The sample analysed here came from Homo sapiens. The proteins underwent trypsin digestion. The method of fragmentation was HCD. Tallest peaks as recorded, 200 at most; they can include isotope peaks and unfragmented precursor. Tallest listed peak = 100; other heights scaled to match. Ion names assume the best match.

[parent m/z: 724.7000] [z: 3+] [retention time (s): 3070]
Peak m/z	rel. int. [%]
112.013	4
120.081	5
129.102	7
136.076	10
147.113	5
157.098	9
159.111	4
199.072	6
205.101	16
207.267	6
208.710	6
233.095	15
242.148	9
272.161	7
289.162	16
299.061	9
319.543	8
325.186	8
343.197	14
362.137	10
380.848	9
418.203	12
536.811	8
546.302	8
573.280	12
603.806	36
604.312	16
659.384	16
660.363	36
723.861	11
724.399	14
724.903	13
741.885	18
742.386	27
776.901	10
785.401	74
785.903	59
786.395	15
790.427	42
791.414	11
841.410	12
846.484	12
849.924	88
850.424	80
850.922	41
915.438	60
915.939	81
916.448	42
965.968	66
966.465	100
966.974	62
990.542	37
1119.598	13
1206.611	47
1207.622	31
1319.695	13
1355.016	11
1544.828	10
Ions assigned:
- y2 +NR, 289.162
- y3 +E, 418.203
- y4 +K, 546.302
- y5 +L, 659.384
- y6 +M, 790.427
- y8 +SL, 990.542
- y9 +E, 1119.598
- y10 +S, 1206.611
- y10(2+), 603.806
- y11 +L, 1319.695
- y11(2+), 660.363
- y12(2+) +Y, 741.885
- y13(2+) +S, 785.401
- y14(2+) +E, 849.924
- y15(2+) +M, 915.438
- y16(2+) +T, 965.968
- b3 +AGI, 242.148
- b4 +T, 343.197
- b9, 966.465
- y13-17(2+), 776.901
- y14-17(2+), 841.410
- b4-18, 325.186
- internal TM-28, 205.101
- internal TM, 233.095
- internal GIT, 272.161
- internal TME, 362.137
- immonium Y, 136.076
- y10(2+) iso1, 604.312
- y12(2+) iso1, 742.386
- y13(2+) iso1, 785.903
- y14(2+) iso1, 850.424
- y14(2+) iso2, 850.922
- y15(2+) iso1, 915.939
- y15(2+) iso2, 916.448
- y10 iso1, 1207.622
Possible identities:
  AGITMESYLSESLMLKENR (confidence 90%)
Theoretical neutral mass: 2171.0602 Da; Error: +8.2 ppm; Intensity explained: 82%; Bonds covered: 14 of 18; From protein: Cyclin-H (CCNH, P51946); Protein positions: 224-242; Taxon: Homo sapiens; Precursor neutral mass: 2171.078 Da; Order not fixed by the main ion series: A1-I3, S12-L13, N18-R19